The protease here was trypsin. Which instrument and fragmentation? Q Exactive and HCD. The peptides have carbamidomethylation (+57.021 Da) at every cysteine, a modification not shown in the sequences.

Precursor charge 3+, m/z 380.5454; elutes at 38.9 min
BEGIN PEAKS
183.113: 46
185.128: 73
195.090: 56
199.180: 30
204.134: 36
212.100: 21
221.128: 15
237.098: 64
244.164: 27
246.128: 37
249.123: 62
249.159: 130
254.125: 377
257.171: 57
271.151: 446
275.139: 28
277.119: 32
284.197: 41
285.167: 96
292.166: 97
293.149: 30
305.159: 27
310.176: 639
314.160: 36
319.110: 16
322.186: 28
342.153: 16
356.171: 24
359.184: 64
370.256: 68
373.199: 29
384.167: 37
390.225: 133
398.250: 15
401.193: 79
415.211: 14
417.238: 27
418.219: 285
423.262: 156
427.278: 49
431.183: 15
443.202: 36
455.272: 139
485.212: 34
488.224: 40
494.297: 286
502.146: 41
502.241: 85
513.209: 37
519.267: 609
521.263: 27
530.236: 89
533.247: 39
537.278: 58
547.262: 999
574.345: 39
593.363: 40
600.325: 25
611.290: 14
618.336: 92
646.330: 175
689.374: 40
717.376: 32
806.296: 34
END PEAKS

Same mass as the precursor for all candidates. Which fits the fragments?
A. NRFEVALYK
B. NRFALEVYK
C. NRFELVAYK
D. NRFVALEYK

A (NRFEVALYK). How many b and y ions does each candidate match? 9 for A, 3 for B, 5 for C and 3 for D.

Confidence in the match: 0.99
Explained peaks:
185.13  int AL
249.12  int FE-CO
254.13  b2-NH3
271.15  b2
277.12  int FE
284.20  int VAL
292.17  y2-H2O
293.15  y2-NH3
310.18  y2
359.18  b6^2
390.23  a3
401.19  b3-NH3
418.22  b3
423.26  y3
494.30  y4
519.27  a4
530.24  b4-NH3
547.26  b4
593.36  y5
618.34  a5
646.33  b5
Probably co-isolated: RGAIGFNTFR [z=3] - b3 285.17, y2 322.19, b4 398.25, b5 455.27, y4 537.28